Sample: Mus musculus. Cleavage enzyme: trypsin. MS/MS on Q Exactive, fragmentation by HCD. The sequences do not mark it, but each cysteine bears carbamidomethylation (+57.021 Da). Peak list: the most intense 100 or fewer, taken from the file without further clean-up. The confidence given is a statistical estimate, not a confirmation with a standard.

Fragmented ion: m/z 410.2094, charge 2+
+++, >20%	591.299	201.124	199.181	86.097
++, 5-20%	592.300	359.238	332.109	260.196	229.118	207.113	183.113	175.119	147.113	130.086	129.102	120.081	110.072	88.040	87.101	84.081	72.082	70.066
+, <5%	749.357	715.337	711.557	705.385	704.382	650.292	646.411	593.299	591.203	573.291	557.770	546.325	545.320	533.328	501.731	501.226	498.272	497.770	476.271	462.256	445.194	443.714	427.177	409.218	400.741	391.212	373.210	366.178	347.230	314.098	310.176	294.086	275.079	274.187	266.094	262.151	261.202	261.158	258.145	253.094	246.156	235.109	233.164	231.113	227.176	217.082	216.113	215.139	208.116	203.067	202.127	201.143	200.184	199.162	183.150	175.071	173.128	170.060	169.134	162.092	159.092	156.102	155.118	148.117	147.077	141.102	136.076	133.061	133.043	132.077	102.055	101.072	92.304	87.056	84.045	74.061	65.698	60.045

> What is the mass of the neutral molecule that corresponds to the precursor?
First m/z − 1.00728, then × 2: 818.404 Da.

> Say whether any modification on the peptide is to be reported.
None to report.

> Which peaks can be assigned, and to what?
y1 147.113, y2 260.196, y3 347.230, y4 462.256, y5 591.299, y6 704.382, b2 229.118, y1-H2O 129.102, y1-NH3 130.086, y5-H2O 573.291, a1 88.040, a2 201.124, int. DS-CO 175.071, int. DS 203.067, int. EDS-H2O 314.098, int. EDS 332.109, int. IEDS 445.194, Imm-S 60.045, Imm-E-H2O 84.045, Imm-K-NH3 84.081, Imm-L/I 86.097, Imm-E 102.055, Imm-L/I isotope 87.101, y1 isotope 148.117, a2 isotope 202.127, y2 isotope 261.202, y5 isotope 592.300, y5 2nd isotope 593.299, y6 isotope 705.385

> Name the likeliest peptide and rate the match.
DIEDSIK (98%)

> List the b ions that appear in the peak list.
b2.